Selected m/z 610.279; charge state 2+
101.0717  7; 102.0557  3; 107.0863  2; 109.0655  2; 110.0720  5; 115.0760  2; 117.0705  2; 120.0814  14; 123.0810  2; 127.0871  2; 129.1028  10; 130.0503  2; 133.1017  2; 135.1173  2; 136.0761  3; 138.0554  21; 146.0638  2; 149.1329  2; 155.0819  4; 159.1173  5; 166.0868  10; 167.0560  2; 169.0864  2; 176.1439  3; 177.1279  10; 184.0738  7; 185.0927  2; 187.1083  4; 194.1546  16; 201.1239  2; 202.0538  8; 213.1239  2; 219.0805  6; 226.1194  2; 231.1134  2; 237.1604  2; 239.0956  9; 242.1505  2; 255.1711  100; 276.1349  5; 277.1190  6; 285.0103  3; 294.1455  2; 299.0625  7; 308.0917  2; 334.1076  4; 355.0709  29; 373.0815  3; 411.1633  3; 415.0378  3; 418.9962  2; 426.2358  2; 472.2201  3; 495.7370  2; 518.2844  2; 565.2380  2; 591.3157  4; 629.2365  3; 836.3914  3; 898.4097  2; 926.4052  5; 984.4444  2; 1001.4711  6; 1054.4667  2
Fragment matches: y(1) (166.0868), y(2) (294.1455), y(5) (591.3157), y(9) (1001.4711), b(2) (219.0805), b(3) (334.1076), b(6) (629.2365), b(9) (926.4052), b(10) (1054.4667), y(2)-H2O (276.1349), y(2)-NH3 (277.1190), y(9)-NH3 (984.4444), b(2)-CH4SO (155.0819), b(6)-CH4SO (565.2380), a(9) (898.4097), Imm-Q (101.0717), Imm-H (110.0720), Imm-F (120.0814)
Sequences that fit:
  AM(ox)DASHPSLQF (99%)
Elemental formula: C52H78N14O18S
Matched intensity: 22%
Protein: Procathepsin L (Ctsl, P06797)
Protein positions: 248-258
Protein's organism: Mus musculus

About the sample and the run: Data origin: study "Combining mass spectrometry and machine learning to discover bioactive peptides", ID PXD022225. The sample analysed here came from Mus musculus. Recorded for this sample: material: brain; strain: C57BL/KS; genotype: Lepr db/+; health: lean control; time: age 15 weeks. Prep note: protease digestion skipped. Fragmentation by HCD.